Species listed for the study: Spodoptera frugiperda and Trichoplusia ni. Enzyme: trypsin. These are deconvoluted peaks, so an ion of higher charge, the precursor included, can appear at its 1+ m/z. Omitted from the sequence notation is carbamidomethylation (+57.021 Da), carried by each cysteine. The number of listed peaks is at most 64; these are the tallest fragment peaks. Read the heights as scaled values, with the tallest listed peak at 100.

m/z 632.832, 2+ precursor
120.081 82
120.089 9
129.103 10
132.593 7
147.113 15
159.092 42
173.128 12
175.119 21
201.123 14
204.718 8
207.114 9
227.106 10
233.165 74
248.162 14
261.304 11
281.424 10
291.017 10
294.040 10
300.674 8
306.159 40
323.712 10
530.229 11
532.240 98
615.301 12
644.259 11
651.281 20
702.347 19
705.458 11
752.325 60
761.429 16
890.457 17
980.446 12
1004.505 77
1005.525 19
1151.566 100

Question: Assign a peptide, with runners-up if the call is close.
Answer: IFNEDWVITK - confident

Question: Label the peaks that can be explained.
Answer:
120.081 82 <F immonium>
120.089 9 <unknown>
129.103 10 <y1-H2O>
132.593 7 <unknown>
147.113 15 <y1>
159.092 42 <W immonium>
173.128 12 <unknown>
175.119 21 <unknown>
201.123 14 <unknown>
204.718 8 <unknown>
207.114 9 <unknown>
227.106 10 <unknown>
233.165 74 <a2>
248.162 14 <y2>
261.304 11 <unknown>
281.424 10 <unknown>
291.017 10 <unknown>
294.040 10 <unknown>
300.674 8 <unknown>
306.159 40 <unknown>
323.712 10 <unknown>
530.229 11 <unknown>
532.240 98 <unknown>
615.301 12 <unknown>
644.259 11 <unknown>
651.281 20 <unknown>
702.347 19 <unknown>
705.458 11 <unknown>
752.325 60 <unknown>
761.429 16 <y6>
890.457 17 <y7>
980.446 12 <unknown>
1004.505 77 <y8>
1005.525 19 <unknown>
1151.566 100 <y9>

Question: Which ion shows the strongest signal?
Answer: The ion observed at m/z 1151.566 is y9. It represents the last 9 residues (FNEDWVITK), charge 1+.